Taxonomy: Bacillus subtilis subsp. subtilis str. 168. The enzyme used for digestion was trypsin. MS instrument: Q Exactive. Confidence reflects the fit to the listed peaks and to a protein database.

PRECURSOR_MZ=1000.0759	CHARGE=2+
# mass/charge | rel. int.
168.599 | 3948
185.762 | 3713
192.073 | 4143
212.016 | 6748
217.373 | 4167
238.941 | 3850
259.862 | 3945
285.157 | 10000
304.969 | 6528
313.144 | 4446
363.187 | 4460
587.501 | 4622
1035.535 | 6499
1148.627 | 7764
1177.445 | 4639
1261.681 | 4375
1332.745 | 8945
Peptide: VLNGLGIAIISTSQGVLTDK (high, 90%)
Modified residues: none
Elemental formula: C88H155N23O29
Monoisotopic mass: 1998.1361 Da
Backbone bonds with an ion: 5 of 19
Taxon: Bacillus subtilis
Marked peaks: 285.157 = int. LNG | 363.187 = y3 | 1035.535 = y10 | 1148.627 = y11 | 1261.681 = y12 | 1332.745 = y13